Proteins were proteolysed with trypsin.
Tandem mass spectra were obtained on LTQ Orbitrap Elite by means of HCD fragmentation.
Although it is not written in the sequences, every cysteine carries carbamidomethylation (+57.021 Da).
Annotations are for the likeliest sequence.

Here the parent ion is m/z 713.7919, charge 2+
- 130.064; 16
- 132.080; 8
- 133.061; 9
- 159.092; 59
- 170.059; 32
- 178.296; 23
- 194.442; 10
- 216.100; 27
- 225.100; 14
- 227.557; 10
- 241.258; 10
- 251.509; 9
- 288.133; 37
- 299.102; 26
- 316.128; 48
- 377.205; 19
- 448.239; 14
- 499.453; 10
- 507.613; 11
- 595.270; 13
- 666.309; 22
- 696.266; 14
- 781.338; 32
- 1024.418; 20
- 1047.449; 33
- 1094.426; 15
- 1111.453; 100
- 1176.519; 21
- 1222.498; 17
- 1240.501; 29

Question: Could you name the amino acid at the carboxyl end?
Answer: Lysine, symbol K.

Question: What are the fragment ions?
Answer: 377.205 -> y3 +TEK, 448.239 -> y4 +A, 595.270 -> y5 +M(+15.99), 666.309 -> y6 +A, 781.338 -> y7 +D, 1024.418 -> y9 +NE, 1111.453 -> y10 +S, 1240.501 -> y11 +E, 316.128 -> b2 +WE, 1047.449 -> y10-CH4SO, 1094.426 -> y10-NH3, 1222.498 -> y11-H2O, 288.133 -> a2, 159.092 -> immonium W

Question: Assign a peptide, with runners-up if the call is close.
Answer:
1) WESNEDAM(+15.99)ATEK: 0.99

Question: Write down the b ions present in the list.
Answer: b2.

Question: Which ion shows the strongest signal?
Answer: m/z 1111.453 represents y10, namely the last 10 residues (SNEDAMATEK), charge 1+.